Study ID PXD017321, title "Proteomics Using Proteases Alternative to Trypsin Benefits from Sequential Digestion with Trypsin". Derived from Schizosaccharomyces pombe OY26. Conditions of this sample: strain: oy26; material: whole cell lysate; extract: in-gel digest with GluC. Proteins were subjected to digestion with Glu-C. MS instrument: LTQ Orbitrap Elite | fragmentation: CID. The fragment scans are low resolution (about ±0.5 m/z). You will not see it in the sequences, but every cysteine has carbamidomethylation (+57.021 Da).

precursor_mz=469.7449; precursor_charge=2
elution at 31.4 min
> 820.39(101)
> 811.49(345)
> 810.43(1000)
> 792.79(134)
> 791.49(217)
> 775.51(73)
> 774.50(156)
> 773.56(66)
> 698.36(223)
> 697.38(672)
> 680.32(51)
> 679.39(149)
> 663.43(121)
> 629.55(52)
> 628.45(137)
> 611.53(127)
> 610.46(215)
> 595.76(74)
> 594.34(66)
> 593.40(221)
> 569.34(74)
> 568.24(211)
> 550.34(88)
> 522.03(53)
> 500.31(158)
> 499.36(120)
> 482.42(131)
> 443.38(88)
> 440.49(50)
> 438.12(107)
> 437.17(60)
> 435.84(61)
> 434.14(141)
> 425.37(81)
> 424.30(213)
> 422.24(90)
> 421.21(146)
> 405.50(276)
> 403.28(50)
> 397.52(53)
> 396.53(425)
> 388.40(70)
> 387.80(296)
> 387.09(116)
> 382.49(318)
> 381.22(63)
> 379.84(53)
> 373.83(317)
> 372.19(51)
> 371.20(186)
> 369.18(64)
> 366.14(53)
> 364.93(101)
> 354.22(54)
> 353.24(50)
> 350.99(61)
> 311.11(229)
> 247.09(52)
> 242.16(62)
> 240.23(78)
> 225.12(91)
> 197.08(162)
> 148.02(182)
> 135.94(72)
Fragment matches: 135.94 [Imm-Y], 148.02 [y1], 225.12 [b2-NH3], 242.16 [b2], 311.11 [y2], 353.24 [b3-H2O], 354.22 [b3-NH3], 371.20 [b3], 372.19 [b3 13C], 499.36 [b4], 568.24 [y4], 569.34 [y4 13C], 610.46 [b5-H2O], 628.45 [b5], 629.55 [b5 13C], 697.38 [y5], 698.36 [y5 13C], 773.56 [b6-H2O], 774.50 [b6-NH3], 775.51 [b6-NH3 13C], 791.49 [b6], 810.43 [y6], 811.49 [y6 13C]
Call: KLEKEYE [secure]
Elemental formula: C42H67N9O15; Theoretical neutral mass: 937.4757 Da; Precursor error: -0.4 ppm; Share of listed intensity explained: 47%; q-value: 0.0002; Protein: Heat shock protein 90 homolog (swo1, P41887); Position in protein: 538-544; Order taken from the database: none